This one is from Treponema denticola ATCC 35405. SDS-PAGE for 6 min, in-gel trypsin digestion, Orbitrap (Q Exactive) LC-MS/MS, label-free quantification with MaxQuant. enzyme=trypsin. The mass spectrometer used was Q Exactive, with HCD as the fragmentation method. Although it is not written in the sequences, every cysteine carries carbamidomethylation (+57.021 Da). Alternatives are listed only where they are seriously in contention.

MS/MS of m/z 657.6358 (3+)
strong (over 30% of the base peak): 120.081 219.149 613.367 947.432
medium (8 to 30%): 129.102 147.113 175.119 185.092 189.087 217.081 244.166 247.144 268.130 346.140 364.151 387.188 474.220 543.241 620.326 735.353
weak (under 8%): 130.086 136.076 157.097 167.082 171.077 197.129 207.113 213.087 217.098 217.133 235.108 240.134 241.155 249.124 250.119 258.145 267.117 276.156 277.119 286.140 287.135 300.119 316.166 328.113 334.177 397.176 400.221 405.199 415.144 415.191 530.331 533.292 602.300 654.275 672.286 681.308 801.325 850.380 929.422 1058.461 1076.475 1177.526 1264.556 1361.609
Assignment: VFSEFPSTEPDDSKEEK [almost certain]
Precursor mass error: +3.2 ppm
Intensity explained: 77%
Bond coverage: 14 of 16
Residues the ladder does not order: V1-F2, E4-F5
Interpreted peaks:
imm(F) 120.081
a2 219.149
y8 947.432
y1-18 129.102
internal-SE 217.081
b2 247.144
internal-PST-18 268.130
y5 620.326
internal-FSE-18 346.140
internal-PS 185.092
y8(2+) 474.220
y1 147.113
internal-ST 189.087
internal-FSE 364.151
y3-18 387.188
y6 735.353
internal-PDDSK 543.241
y12 1361.609
y1-17 130.086
y2-18 258.145
y12(2+) 681.308
internal-PS-28 157.097
y11 1264.556
internal-PDDSKE 672.286
internal-PDD 328.113
y2 276.156
internal-FS 235.108
internal-PS-18 167.082
y10 1177.526
y8-18 929.422
internal-ST-18 171.077
internal-PD 213.087
y7 850.380
internal-PST 286.140
y9-18 1058.461
internal-EF-28 249.124
y4 533.292
b3-18 316.166
y3 405.199
y9 1076.475
internal-FS-18 217.098
internal-PDDS 415.144
internal-FS-28 207.113
b3 334.177
internal-EF 277.119